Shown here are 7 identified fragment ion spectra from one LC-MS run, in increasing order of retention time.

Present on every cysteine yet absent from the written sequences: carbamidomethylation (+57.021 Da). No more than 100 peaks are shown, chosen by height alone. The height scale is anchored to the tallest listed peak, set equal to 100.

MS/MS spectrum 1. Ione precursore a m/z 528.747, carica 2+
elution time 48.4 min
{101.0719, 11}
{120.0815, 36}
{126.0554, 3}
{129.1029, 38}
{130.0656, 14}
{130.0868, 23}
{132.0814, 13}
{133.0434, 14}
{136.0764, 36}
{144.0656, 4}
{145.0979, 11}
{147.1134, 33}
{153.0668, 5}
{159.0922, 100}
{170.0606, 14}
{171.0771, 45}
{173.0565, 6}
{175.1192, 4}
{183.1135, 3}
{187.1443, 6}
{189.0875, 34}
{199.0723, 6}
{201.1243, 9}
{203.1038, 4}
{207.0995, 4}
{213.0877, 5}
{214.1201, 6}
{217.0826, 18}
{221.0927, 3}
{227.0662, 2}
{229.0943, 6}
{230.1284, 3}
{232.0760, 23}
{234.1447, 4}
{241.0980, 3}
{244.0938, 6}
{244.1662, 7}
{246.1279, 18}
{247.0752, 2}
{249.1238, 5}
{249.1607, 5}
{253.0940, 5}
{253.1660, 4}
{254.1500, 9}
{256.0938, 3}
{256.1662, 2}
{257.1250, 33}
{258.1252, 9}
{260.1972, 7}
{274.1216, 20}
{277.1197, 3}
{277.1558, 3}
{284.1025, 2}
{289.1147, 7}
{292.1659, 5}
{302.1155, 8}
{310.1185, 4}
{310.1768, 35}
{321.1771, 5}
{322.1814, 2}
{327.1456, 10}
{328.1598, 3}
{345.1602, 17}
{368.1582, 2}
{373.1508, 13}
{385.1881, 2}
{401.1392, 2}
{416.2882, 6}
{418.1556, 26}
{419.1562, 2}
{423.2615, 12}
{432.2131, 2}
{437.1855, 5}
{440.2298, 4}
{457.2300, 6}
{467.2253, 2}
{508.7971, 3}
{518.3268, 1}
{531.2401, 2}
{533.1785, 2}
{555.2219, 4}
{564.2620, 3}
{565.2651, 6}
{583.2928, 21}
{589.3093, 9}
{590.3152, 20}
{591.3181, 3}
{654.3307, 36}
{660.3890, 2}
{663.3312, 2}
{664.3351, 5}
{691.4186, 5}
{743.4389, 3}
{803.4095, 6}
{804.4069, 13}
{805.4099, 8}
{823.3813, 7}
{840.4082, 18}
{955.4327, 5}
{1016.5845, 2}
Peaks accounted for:
mz,ion
147.1134,y1
310.1768,y2
423.2615,y3
583.2928,y4
654.3307,y5
840.4082,y6
955.4327,y7
217.0826,b2
129.1029,y1-H2O
130.0868,y1-NH3
292.1659,y2-H2O
823.3813,y6-NH3
199.0723,b2-H2O
189.0875,a2
345.1602,ACL internal
373.1508,DWA internal
418.1556,WAC internal
437.1855,CLY internal
531.2401,WACL internal
133.0434,C(cam) immonium
136.0764,Y immonium
159.0922,W immonium
419.1562,WAC internal isotope
Peptide: TDWACLYK
Estimated probability: 0.99

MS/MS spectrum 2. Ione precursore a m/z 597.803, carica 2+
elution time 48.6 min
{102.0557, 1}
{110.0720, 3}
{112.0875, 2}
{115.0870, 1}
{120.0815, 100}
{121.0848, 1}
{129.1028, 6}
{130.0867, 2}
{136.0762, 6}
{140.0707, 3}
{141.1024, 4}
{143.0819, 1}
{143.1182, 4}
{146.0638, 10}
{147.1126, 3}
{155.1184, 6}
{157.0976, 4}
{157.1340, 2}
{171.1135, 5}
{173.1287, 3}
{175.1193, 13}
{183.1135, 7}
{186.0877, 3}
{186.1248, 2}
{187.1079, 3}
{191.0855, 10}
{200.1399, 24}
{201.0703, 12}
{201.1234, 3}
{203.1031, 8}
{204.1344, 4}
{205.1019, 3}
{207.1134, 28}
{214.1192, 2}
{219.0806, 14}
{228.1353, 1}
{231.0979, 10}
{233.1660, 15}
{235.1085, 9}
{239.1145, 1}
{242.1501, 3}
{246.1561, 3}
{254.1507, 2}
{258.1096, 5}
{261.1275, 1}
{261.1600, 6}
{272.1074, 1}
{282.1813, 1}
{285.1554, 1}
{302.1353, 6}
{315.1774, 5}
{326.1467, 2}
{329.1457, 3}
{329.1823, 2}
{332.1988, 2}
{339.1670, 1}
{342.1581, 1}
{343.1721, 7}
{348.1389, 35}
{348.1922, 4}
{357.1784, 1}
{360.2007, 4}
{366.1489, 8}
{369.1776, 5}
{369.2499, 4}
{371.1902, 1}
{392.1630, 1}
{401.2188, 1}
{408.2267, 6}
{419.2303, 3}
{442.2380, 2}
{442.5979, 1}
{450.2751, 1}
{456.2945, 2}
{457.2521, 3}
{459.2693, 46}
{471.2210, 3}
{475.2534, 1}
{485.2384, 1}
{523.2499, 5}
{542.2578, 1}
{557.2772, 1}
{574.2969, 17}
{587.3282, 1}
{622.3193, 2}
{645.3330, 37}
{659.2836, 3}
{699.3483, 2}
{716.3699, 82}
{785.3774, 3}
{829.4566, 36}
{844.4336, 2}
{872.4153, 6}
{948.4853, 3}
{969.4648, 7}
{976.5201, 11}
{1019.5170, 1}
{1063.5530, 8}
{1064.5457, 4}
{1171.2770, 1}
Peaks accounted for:
mz,ion
175.1193,y1
246.1561,y2
360.2007,y3
459.2693,y4
574.2969,y5
645.3330,y6
716.3699,y7
829.4566,y8
976.5201,y9
1063.5530,y10
219.0806,b2
366.1489,b3
343.1721,y3-NH3
442.2380,y4-NH3
699.3483,y7-NH3
201.0703,b2-H2O
348.1389,b3-H2O
191.0855,a2
115.0870,AA-CO internal
143.0819,AA internal
186.0877,NA internal
186.1248,VN-CO internal
207.1134,SF-CO internal
214.1192,VN internal
233.1660,FL-CO internal
235.1085,SF internal
258.1096,AAD internal
261.1600,FL internal
285.1554,VNA internal
329.1457,DVN internal
332.1988,FLA internal
348.1922,SFL internal
357.1784,AADV internal
371.1902,LAAD internal
419.2303,SFLA internal
112.0875,R-NH3 immonium
120.0815,F immonium
121.0848,F immonium isotope
Peptide: MSFLAADVNAR
Estimated probability: 0.99

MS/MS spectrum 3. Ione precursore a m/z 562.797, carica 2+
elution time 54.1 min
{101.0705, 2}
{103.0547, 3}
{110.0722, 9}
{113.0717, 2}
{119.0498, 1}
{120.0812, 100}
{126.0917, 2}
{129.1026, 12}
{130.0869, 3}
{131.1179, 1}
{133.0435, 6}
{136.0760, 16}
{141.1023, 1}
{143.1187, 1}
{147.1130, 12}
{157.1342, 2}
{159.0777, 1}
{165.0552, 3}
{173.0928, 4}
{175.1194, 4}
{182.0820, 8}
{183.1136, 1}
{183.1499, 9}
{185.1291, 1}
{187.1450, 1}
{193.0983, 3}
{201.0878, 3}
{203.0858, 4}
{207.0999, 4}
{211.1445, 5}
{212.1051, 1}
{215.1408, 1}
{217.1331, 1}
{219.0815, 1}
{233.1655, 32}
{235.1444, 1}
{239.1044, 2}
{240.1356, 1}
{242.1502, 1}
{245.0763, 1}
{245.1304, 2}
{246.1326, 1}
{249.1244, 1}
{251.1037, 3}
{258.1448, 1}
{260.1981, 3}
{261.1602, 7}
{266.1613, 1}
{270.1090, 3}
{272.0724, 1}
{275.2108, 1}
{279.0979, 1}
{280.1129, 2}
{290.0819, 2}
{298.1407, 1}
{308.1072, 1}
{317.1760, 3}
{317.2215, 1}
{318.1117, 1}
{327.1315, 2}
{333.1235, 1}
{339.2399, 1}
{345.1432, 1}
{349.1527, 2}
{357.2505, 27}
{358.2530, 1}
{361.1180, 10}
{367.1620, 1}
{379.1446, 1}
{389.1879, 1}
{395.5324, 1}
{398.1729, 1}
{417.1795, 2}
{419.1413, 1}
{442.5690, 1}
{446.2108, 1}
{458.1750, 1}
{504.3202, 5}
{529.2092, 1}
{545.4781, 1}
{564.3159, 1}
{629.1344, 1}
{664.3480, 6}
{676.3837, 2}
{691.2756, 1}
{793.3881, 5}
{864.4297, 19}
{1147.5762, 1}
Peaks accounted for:
mz,ion
147.1130,y1
260.1981,y2
357.2505,y3
504.3202,y4
664.3480,y5
793.3881,y6
864.4297,y7
261.1602,b2
129.1026,y1-H2O
130.0869,y1-NH3
339.2399,y3-H2O
233.1655,a2
157.1342,LA-CO internal
173.0928,AE-CO internal
183.1499,PI-CO internal
185.1291,LA internal
201.0878,AE internal
211.1445,PI internal
217.1331,FP-CO internal
245.1304,FP internal
272.0724,EC-H2O internal
280.1129,CF-CO internal
290.0819,EC internal
308.1072,CF internal
361.1180,AEC internal
120.0812,F immonium
133.0435,C(cam) immonium
246.1326,FP internal isotope
358.2530,y3 isotope
Peptide: FLAECFPIK
Estimated probability: 0.99

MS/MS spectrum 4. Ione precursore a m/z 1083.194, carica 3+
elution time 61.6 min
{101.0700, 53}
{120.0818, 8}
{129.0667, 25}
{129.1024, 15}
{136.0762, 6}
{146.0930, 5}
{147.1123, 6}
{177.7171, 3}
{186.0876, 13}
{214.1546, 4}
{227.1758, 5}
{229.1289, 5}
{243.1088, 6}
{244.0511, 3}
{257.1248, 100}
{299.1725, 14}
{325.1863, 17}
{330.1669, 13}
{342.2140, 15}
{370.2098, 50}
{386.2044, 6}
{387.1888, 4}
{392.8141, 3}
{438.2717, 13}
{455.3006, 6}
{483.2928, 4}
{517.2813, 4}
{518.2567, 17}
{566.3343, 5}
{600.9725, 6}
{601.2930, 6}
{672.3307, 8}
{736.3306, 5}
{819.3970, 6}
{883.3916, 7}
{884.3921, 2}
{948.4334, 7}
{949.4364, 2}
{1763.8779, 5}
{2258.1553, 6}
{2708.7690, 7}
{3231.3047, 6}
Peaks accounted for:
mz,ion
147.1123,y1
518.2567,y4
736.3306,y6
883.3916,y7
129.0667,b2
257.1248,b3
370.2098,b4
483.2928,b5
129.1024,y1-H2O
386.2044,y3-H2O
387.1888,y3-NH3
601.2930,y5-CH4SO
672.3307,y6-CH4SO
819.3970,y7-CH4SO
101.0700,a2
229.1289,a3
342.2140,a4
455.3006,a5
186.0876,GQ internal
227.1758,LI internal
243.1088,NQ internal
299.1725,GQL internal
330.1669,TLD internal
120.0818,F immonium
136.0762,Y immonium
884.3921,y7 isotope
Peptide: AGQLIFTLDSTKEQYNLANQEFAM[Oxidation]NQEK
Estimated probability: 0.90

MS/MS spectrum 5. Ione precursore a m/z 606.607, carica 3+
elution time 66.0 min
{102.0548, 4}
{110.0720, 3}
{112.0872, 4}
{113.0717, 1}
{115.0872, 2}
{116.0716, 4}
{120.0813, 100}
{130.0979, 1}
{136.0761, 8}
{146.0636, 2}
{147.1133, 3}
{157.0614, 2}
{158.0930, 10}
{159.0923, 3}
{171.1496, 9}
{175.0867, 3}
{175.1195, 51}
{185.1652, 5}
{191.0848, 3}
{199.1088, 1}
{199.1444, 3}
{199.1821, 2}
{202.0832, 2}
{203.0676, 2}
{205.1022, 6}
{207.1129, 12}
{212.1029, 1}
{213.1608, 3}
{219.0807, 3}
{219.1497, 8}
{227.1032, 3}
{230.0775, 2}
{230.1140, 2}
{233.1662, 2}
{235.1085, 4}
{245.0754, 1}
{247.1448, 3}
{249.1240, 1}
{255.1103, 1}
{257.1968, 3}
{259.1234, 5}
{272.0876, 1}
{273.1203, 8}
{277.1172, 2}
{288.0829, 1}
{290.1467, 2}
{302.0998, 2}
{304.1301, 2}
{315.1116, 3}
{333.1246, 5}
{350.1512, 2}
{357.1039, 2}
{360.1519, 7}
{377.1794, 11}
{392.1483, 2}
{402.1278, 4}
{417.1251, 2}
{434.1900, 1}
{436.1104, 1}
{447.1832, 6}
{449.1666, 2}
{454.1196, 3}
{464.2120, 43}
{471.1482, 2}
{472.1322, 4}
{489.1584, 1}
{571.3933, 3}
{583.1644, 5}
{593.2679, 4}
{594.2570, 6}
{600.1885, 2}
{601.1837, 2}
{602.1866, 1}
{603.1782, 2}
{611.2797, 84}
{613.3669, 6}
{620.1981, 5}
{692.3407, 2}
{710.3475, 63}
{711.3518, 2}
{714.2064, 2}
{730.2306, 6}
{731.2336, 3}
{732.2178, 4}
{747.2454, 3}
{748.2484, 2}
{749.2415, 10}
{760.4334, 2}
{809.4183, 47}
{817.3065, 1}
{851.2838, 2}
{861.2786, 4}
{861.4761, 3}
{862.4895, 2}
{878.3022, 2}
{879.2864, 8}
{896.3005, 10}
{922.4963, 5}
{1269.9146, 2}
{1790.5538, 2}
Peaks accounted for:
mz,ion
175.1195,y1
290.1467,y2
377.1794,y3
464.2120,y4
611.2797,y5
710.3475,y6
809.4183,y7
922.4963,y8
219.0807,b2
333.1246,b3
620.1981,b6
749.2415,b7
158.0930,y1-NH3
273.1203,y2-NH3
360.1519,y3-NH3
447.1832,y4-NH3
593.2679,y5-H2O
594.2570,y5-NH3
692.3407,y6-H2O
315.1116,b3-H2O
603.1782,b6-NH3
732.2178,b7-NH3
878.3022,b8-H2O
879.2864,b8-NH3
191.0848,a2
171.1496,VV-CO internal
185.1652,IV-CO internal
199.1444,VV internal
202.0832,SN internal
203.0676,SD internal
207.1129,FS-CO internal
213.1608,IV internal
219.1497,VF-CO internal
230.0775,ND internal
235.1085,FS internal
245.0754,DE internal
247.1448,VF internal
249.1240,EF-CO internal
277.1172,EF internal
288.0829,DGD internal
302.0998,GDE internal
392.1483,DEF internal
402.1278,NDGD internal
417.1251,DGDE internal
449.1666,GDEF internal
102.0548,E immonium
112.0872,R-NH3 immonium
120.0813,F immonium
711.3518,y6 isotope
Peptide: MSNDGDEFIVVFSSDR
Estimated probability: 0.99

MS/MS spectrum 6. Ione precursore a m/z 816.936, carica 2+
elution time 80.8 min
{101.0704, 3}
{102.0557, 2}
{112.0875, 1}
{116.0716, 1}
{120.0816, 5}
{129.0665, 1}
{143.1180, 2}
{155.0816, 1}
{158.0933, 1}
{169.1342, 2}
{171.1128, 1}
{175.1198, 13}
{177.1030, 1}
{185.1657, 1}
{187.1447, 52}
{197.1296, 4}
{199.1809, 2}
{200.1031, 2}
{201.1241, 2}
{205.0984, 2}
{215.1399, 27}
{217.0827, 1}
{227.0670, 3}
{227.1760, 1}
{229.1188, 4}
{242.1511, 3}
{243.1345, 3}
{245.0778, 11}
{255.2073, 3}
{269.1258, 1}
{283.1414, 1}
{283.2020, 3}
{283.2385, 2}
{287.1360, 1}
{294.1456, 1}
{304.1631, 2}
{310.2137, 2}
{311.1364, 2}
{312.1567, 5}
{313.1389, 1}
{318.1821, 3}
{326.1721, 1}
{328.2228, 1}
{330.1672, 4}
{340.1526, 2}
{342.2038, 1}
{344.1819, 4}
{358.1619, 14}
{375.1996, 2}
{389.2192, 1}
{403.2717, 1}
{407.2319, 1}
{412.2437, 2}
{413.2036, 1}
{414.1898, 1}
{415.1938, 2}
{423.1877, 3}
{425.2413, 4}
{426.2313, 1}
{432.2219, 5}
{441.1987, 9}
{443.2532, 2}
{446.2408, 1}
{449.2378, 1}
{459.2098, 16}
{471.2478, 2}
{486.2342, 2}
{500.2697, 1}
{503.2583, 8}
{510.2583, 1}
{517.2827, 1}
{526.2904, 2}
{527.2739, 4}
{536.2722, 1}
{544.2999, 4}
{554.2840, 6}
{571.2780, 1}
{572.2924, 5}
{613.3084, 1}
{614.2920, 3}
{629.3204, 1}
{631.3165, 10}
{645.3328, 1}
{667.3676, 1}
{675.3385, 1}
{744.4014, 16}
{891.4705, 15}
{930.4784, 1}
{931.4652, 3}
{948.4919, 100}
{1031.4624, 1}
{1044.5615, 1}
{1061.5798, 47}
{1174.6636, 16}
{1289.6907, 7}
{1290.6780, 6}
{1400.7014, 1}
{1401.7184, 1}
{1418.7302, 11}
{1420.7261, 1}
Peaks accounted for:
mz,ion
175.1198,y1
304.1631,y2
375.1996,y3
432.2219,y4
503.2583,y5
631.3165,y6
744.4014,y7
891.4705,y8
446.2408,y8^2
948.4919,y9
1061.5798,y10
1174.6636,y11
1289.6907,y12
1418.7302,y13
215.1399,b2
344.1819,b3
459.2098,b4
572.2924,b5
158.0933,y1-NH3
287.1360,y2-NH3
415.1938,y4-NH3
486.2342,y5-NH3
613.3084,y6-H2O
614.2920,y6-NH3
930.4784,y9-H2O
931.4652,y9-NH3
197.1296,b2-H2O
326.1721,b3-H2O
441.1987,b4-H2O
554.2840,b5-H2O
667.3676,b6-H2O
187.1447,a2
544.2999,a5
129.0665,AG internal
143.1180,IG-CO internal
171.1128,IG internal
177.1030,GF-CO internal
199.1809,LI-CO internal
200.1031,QA internal
201.1241,DL-CO internal
205.0984,GF internal
217.0827,ED-CO internal
227.0670,ED-H2O internal
227.1760,LI internal
229.1188,DL internal
242.1511,IQ internal
243.1345,LE internal
245.0778,ED internal
318.1821,IGF internal
340.1526,LED-H2O internal
342.2038,DLI internal
358.1619,LED internal
389.2192,FIQ internal
471.2478,LEDL internal
101.0704,Q immonium
102.0557,E immonium
112.0875,R-NH3 immonium
120.0816,F immonium
Peptide: TLEDLIGFIQAGAER
Estimated probability: 0.99

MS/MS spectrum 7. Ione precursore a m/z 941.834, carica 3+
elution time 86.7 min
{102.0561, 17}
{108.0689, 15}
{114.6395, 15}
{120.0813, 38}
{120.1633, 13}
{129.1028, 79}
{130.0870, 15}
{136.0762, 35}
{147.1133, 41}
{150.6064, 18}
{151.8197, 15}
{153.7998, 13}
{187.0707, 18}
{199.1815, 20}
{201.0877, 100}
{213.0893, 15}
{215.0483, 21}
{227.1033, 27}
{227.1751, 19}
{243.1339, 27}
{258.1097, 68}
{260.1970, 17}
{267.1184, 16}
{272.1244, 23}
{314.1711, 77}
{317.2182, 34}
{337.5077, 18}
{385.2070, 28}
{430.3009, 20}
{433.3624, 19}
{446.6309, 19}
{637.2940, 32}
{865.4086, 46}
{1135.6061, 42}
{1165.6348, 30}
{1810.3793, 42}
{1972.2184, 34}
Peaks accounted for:
mz,ion
147.1133,y1
260.1970,y2
317.2182,y3
430.3009,y4
1135.6061,y11
201.0877,b2
314.1711,b3
129.1028,y1-H2O
130.0870,y1-NH3
258.1097,DAA internal
385.2070,AIAE internal
102.0561,E immonium
136.0762,Y immonium
Peptide: AELLAPAGNPEALDAAIAEGADAVYLGLK
Estimated probability: 0.90

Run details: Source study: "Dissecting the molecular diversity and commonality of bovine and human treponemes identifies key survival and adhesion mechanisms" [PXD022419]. Sample details: material: cell pellet. Enzyme used for proteolysis: trypsin. Note that the instrument was Q Exactive.